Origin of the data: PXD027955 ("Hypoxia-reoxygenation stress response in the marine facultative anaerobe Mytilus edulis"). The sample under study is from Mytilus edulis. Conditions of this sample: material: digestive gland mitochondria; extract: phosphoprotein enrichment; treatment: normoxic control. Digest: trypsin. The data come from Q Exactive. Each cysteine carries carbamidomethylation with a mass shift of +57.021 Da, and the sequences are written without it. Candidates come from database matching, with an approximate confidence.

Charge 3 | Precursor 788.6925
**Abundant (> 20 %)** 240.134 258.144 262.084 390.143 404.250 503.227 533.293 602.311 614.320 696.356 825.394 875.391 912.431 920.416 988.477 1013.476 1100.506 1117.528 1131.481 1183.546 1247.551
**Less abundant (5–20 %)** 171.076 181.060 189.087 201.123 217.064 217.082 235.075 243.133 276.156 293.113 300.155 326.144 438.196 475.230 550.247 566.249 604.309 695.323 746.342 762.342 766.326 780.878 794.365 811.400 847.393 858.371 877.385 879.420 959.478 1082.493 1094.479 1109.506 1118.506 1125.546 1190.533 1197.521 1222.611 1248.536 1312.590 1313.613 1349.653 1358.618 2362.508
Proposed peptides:
1. M[+15.9949]NQIKDEIEM[+15.9949]STSEYEKEK - 0.99
Mods: oxidation on M1 and oxidation on M10
Formula: C97H158N24O40S2
Calculated mass: 2363.0509 Da
Error: +2.0 ppm
Explained intensity: 68%
Protein match: Heat shock protein 60 (MEDL_10529, A0A8S3QF81)
Position in protein: 394-412
Precursor neutral mass: 2363.056 Da
Stretches of unproven order: M1-N2, K5-D6, E18-K19
Peak labels: 276.156 = y2; 404.250 = y3; 533.293 = y4; 696.356 = y5; 825.394 = y6; 912.431 = y7; 1013.476 = y8; 1100.506 = y9; 1247.551 = y10; 262.084 = b2; 390.143 = b3; 503.227 = b4; 746.342 = b6; 875.391 = b7; 438.196 = b7(2+); 988.477 = b8; 1117.528 = b9; 258.144 = y2-18; 1082.493 = y9-18; 1183.546 = y10-64; 1312.590 = y11-64; 326.144 = b3-64; 858.371 = b7-17; 475.230 = a4; 847.393 = a7; 171.076 = internal ST-18; 189.087 = internal ST; 217.064 = internal M[+15.9949]S-18; 217.082 = internal SE; 235.075 = internal M[+15.9949]S; 243.133 = internal EI; 293.113 = internal EY; 550.247 = internal EYEK